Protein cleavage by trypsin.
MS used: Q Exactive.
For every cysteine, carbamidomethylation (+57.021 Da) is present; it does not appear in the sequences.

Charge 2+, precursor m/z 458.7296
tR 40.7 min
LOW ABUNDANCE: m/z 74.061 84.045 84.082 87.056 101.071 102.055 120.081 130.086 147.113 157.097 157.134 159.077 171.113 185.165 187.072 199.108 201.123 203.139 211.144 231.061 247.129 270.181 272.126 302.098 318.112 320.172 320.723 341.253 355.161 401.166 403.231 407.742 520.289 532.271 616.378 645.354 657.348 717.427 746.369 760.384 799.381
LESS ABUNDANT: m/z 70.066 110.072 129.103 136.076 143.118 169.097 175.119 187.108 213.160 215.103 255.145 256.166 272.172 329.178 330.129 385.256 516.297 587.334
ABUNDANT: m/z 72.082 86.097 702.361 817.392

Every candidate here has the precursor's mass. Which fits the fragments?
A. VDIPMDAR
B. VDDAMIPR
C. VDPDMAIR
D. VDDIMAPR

Candidate B, VDDAMIPR.

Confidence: 99%
Explained peaks:
| m/z | ion |
|---|---|
| 175.119 | y1 +R |
| 272.172 | y2 +P |
| 385.256 | y3 +I |
| 516.297 | y4 +M |
| 587.334 | y5 +A |
| 702.361 | y6 +D |
| 817.392 | y7 +D |
| 215.103 | b2 +VD |
| 330.129 | b3 +D |
| 401.166 | b4 +A |
| 255.145 | y2-NH3 |
| 799.381 | y7-H2O |
| 187.108 | a2 |
| 159.077 | int(DA-CO) |
| 187.072 | int(DA) |
| 211.144 | int(IP) |
| 231.061 | int(DD) |
| 302.098 | int(DDA) |
| 318.112 | int(DAM) |
| 70.066 | immonium P |
| 72.082 | immonium V |
| 86.097 | immonium L/I |